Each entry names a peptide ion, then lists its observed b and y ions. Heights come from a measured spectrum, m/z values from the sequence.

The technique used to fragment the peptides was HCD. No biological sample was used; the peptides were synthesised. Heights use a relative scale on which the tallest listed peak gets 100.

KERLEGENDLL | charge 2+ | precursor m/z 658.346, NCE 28
132.102 [4] = y1
245.186 [7] = y2
258.145 [1] = b2
357.201 [1] = b6++
360.213 [1] = y3
414.246 [1] = b3
421.722 [2] = b7++
478.743 [5] = b8++
527.330 [1] = b4
536.257 [100] = b9++
592.799 [58] = b10++
656.373 [7] = b5
660.320 [1] = y6
713.394 [1] = b6
842.437 [5] = b7
902.447 [1] = y8
956.480 [3] = b8
1058.548 [1] = y9
1071.506 [17] = b9
1184.591 [3] = b10
1187.590 [3] = y10

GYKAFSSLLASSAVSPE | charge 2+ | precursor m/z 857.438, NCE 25
148.060 [1] = y1
221.092 [1] = b2
245.113 [100] = y2
332.145 [44] = y3
349.187 [1] = b3
420.224 [2] = b4
431.214 [2] = y4
484.266 [1] = b9++
502.251 [1] = y5
519.785 [1] = b10++
563.301 [1] = b11++
567.293 [3] = b5
589.283 [2] = y6
606.817 [1] = b12++
642.335 [1] = b13++
654.325 [2] = b6
676.315 [3] = y7
691.869 [1] = b14++
735.385 [3] = b15++
741.357 [1] = b7
783.912 [1] = b16++
854.441 [3] = b8
860.436 [1] = y9
967.525 [5] = b9
973.520 [1] = y10
1038.562 [5] = b10
1060.552 [1] = y11
1125.594 [3] = b11
1147.584 [1] = y12
1212.626 [1] = b12
1283.663 [4] = b13
1294.652 [1] = y13
1382.731 [13] = b14
1469.763 [19] = b15

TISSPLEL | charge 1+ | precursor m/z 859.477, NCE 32
215.139 [25] = b2
261.145 [15] = y2
302.171 [5] = b3
374.229 [8] = y3
389.203 [4] = b4
471.281 [100] = y4
486.256 [7] = b5
558.313 [13] = y5
599.340 [3] = b6
645.345 [2] = y6
728.383 [3] = b7

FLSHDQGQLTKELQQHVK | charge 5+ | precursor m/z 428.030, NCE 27
147.113 [37] = y1
246.181 [20] = y2
261.160 [10] = b2
300.642 [21] = b5++
383.240 [16] = y3
419.219 [6] = b11+++
485.251 [6] = b4
505.293 [36] = y8++
511.299 [19] = y4
555.817 [90] = y9++
585.300 [6] = b15+++
596.983 [18] = y15+++
612.359 [100] = y10++
625.994 [9] = y16+++
639.357 [22] = y5
676.388 [9] = y11++
704.899 [35] = y12++
752.441 [10] = y6
768.928 [6] = y13++
881.484 [24] = y7

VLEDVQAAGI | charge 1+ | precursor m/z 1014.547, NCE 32
132.102 [2] = y1
189.123 [10] = y2
213.160 [38] = b2
260.160 [7] = y3
331.198 [3] = y4
342.202 [17] = b3
457.229 [100] = b4
459.256 [18] = y5
556.298 [31] = b5
684.356 [20] = b6
755.393 [33] = b7
826.430 [9] = b8
883.452 [5] = b9

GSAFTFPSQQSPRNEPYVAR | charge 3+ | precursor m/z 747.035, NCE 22
216.098 [2] = b3
363.166 [6] = b4
464.214 [10] = b5
551.294 [2] = y9++
594.810 [3] = y10++
605.341 [2] = y5
611.282 [13] = b6
658.839 [2] = y11++
766.384 [3] = y13++
814.911 [100] = y14++
888.445 [45] = y15++
938.969 [44] = y16++
1012.503 [7] = y17++

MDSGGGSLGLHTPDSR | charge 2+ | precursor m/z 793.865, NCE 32
175.119 [6] = y1
247.075 [10] = b2
262.151 [100] = y2
334.107 [3] = b3
377.178 [3] = y3
441.725 [3] = y8++
448.150 [2] = b5
474.231 [51] = y4
498.267 [2] = y9++
505.171 [1] = b6
541.783 [4] = y10++
570.294 [4] = y11++
575.278 [33] = y5
592.203 [3] = b7
598.805 [6] = y12++
627.315 [8] = y13++
670.831 [29] = y14++
705.287 [1] = b8
712.337 [34] = y6
728.345 [11] = y15++
762.309 [3] = b9
825.421 [10] = y7
875.393 [3] = b10
882.443 [34] = y8
995.527 [11] = y9
1012.452 [15] = b11
1082.559 [5] = y10
1113.499 [15] = b12
1139.580 [5] = y11
1196.602 [6] = y12
1253.623 [6] = y13
1325.579 [14] = b14
1340.655 [7] = y14
1455.682 [2] = y15

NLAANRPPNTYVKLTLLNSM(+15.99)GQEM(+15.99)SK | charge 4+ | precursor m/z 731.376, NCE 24
147.113 [2] = y1
228.134 [38] = b2
234.145 [3] = y2
299.171 [12] = b3
370.208 [1] = b4
381.180 [1] = y3
465.189 [5] = y8++
510.223 [3] = y4
522.210 [1] = y9++
695.303 [10] = y6
742.360 [3] = y13++
806.408 [1] = y14++
827.457 [5] = b15++
842.338 [3] = y7
851.765 [5] = y22+++
875.444 [28] = y23+++
899.123 [100] = y24+++
929.370 [4] = y8
937.474 [3] = y16++
997.563 [2] = b18++
1043.413 [5] = y9
1156.497 [2] = y10
1370.629 [2] = y12

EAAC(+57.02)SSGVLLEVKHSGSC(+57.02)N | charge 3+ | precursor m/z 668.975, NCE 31
133.061 [8] = y1
201.087 [33] = b2
272.124 [5] = b3
293.091 [11] = y2
380.123 [2] = y3
437.145 [2] = y4
524.177 [9] = y5
565.767 [9] = y10++
622.309 [23] = y11++
661.236 [15] = y6
700.354 [29] = y13++
743.870 [44] = y14++
787.386 [100] = y15++
789.331 [20] = y7
813.401 [3] = b16++
867.401 [43] = y16++
888.399 [25] = y8
902.919 [31] = y17++
938.438 [3] = y18++
1017.442 [31] = y9
1130.526 [24] = y10
1243.610 [18] = y11